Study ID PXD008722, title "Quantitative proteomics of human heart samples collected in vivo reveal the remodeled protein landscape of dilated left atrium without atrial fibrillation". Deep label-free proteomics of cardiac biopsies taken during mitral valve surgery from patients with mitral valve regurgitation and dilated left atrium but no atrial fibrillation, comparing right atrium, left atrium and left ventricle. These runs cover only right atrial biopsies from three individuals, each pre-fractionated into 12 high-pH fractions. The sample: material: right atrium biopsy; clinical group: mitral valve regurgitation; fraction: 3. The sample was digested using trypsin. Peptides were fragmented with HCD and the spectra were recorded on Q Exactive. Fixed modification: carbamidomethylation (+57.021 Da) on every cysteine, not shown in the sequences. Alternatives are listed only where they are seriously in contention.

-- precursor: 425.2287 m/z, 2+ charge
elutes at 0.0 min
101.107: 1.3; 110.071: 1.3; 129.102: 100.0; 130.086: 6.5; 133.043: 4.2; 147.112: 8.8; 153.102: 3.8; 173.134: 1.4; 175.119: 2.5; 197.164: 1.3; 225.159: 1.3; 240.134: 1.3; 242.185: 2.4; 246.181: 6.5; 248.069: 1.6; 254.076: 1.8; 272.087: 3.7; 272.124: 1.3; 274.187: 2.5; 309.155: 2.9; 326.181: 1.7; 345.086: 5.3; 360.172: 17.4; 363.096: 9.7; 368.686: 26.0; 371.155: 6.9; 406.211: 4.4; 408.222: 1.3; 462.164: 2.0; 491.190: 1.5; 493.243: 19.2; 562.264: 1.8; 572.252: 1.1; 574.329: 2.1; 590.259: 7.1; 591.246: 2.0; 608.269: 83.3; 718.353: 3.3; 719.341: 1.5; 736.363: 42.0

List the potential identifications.
IKDSCVK
Confidence in the match: very high, 99%

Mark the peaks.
{"y1": 147.11, "y2": 246.18, "y3": 406.21, "y4": 493.24, "y5": 608.27, "y6": 736.36, "y6(2+)": 368.69, "b2": 242.19, "y1-H2O": 129.10, "y1-NH3": 130.09, "y5-H2O": 590.26, "y5-NH3": 591.25, "y6-H2O": 718.35, "y6-NH3": 719.34, "y6-NH3(2+)": 360.17, "b2-NH3": 225.16, "int. SC": 248.07, "int. DSC-H2O": 345.09, "int. DSC": 363.10, "int. DSCV": 462.16, "int. KDSC": 491.19, "imm(K)": 101.11, "imm(C(cam))": 133.04}

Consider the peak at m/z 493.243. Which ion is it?
Ion y4 is the peak at m/z 493.243: the last 4 residues (SCVK), charge 1+.

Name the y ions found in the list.
y1, y2, y3, y4, y5 and y6.

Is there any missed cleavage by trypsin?
1 skipped, after K2.

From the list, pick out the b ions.
b2.